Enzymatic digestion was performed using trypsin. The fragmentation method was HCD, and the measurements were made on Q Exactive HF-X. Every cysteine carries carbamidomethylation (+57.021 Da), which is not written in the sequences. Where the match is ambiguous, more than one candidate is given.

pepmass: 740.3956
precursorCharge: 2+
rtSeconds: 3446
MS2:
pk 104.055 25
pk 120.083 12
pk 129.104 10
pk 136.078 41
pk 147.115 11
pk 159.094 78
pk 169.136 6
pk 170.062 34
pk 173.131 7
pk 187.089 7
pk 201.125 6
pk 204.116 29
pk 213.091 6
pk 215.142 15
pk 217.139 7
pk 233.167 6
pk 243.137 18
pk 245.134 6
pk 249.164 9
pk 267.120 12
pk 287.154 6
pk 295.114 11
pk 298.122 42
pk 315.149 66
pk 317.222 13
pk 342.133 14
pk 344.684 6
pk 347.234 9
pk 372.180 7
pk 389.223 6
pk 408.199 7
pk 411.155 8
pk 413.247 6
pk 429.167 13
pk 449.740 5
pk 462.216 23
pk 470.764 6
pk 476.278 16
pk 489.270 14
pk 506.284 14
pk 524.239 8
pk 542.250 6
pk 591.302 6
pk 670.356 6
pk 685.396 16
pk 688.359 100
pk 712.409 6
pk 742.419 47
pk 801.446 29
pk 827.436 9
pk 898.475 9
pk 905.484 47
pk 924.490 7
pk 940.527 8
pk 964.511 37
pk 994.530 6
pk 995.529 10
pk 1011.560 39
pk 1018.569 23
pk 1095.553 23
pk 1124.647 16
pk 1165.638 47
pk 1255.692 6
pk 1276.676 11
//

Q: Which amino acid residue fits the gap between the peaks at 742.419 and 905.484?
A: They sit 163.065 apart, and that matches tyrosine (Y) (residue mass 163.063).

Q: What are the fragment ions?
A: [(147.115, "y1 +K"), (317.222, "y3 +GI"), (489.270, "y5 +GD"), (685.396, "y7 +PV"), (742.419, "y8 +G"), (905.484, "y9 +Y"), (1018.569, "y10 +L"), (1165.638, "y11 +F"), (315.149, "b2 +WQ"), (462.216, "b3 +F"), (129.104, "y1-H2O"), (1276.676, "y12-NH3"), (298.122, "b2-NH3"), (287.154, "a2"), (389.223, "internal QFL"), (120.083, "F immonium"), (136.078, "Y immonium"), (159.094, "W immonium")]

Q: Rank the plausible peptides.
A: WQFLYGPVGDGIK, 99%
Likely interfering peptide: LENNKIDLAIMYLPDESIK (3+), giving b2 243.137, y3 347.234, y4 476.278, y5 591.302, y6 688.359, b6 712.409, y7 801.446, b7 827.436, b8 940.527, y8 964.511, b9 1011.560, y9 1095.553, b10 1124.647, b11 1255.692